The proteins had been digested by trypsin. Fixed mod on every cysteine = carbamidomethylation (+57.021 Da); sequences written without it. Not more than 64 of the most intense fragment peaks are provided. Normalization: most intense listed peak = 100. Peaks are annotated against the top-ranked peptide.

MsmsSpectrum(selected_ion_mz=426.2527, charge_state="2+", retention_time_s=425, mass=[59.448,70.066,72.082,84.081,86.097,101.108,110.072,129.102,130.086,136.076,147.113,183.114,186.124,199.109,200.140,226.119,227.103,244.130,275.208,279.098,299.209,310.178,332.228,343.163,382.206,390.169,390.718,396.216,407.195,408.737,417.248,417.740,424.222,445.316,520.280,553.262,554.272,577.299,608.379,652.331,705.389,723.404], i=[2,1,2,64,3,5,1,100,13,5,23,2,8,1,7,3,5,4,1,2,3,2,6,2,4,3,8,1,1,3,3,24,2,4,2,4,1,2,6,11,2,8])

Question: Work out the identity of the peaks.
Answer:
147.113 y1 +K
275.208 y2 +K
332.228 y3 +G
445.316 y4 +L
608.379 y5 +Y
723.404 y6 +D
244.130 b2 +KD
407.195 b3 +Y
520.280 b4 +L
577.299 b5 +G
705.389 b6 +K
129.102 y1-H2O
130.086 y1-NH3
226.119 b2-H2O
227.103 b2-NH3
390.169 b3-NH3
101.108 a1
417.248 precursor-H2O²⁺
417.740 precursor-NH3²⁺
299.209 internal LGK
84.081 imm K-NH3
86.097 imm L/I
136.076 imm Y

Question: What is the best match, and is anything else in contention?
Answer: KDYLGKK
How sure: near certain, 99%

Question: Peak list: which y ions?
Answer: y1, y2, y3, y4, y5 and y6.